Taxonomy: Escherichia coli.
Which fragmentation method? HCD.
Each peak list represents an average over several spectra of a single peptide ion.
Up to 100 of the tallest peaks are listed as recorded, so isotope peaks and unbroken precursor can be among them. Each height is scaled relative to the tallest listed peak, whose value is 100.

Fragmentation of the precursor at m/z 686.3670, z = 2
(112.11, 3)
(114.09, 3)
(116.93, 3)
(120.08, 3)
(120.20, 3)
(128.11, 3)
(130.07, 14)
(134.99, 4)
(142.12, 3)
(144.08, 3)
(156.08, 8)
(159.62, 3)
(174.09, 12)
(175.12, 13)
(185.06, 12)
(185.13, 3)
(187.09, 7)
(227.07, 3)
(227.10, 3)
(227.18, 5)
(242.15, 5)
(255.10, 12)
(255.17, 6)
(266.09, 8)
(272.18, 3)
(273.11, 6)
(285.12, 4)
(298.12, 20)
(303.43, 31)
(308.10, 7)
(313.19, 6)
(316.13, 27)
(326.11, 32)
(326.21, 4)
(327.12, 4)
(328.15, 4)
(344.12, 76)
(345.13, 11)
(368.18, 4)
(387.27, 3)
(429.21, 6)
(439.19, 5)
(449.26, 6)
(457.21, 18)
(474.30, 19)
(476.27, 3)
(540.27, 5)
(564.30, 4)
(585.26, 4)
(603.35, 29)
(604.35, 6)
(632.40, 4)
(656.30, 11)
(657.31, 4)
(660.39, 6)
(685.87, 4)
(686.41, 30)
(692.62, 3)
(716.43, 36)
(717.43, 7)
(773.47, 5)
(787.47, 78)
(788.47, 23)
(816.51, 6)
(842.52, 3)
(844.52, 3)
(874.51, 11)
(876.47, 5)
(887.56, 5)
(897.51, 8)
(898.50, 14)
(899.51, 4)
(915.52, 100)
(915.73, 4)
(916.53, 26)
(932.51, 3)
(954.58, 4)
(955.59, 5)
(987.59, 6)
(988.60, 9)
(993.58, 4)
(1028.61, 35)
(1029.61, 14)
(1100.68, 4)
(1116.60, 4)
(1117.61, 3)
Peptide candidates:
* [+42.0106]-DWLQAIESVIR: secure
Formula: C62H98N16O19 | Calculated mass: 1370.7194 Da | Explained intensity: 65% | Bonds covered: 8 of 10 | Residues whose order the peaks leave open: D1-W2, V9-I10
Peak assignments: 915.52 -> y8+ | 787.47 -> y7+ | 344.12 -> b2+ | 716.43 -> y6+ | 1028.61 -> y9+ | 326.11 -> b2-H2O+ | 603.35 -> y5+ | 316.13 -> a2+ | 916.53 -> y8+ 13C | 788.47 -> y7+ 13C | 474.30 -> y4+ | 457.21 -> b3+ | 1029.61 -> y9+ 13C | 898.50 -> y8-NH3+ | 175.12 -> y1+ | 345.13 -> b2+ 13C | 656.30 -> b5+ | 897.51 -> y8-H2O+ | 717.43 -> y6+ 13C | 449.26 -> y8-H2O++ | 429.21 -> a3+ | 604.35 -> y5+ 13C | 313.19 -> int. LQA | 242.15 -> int. LQ | 439.19 -> b3-H2O+ | 327.12 -> b2-H2O+ 13C | 585.26 -> b4+ | 899.51 -> y8-NH3+ 13C | 657.31 -> b5+ 13C | 387.27 -> y3+ | 185.13 -> int. AI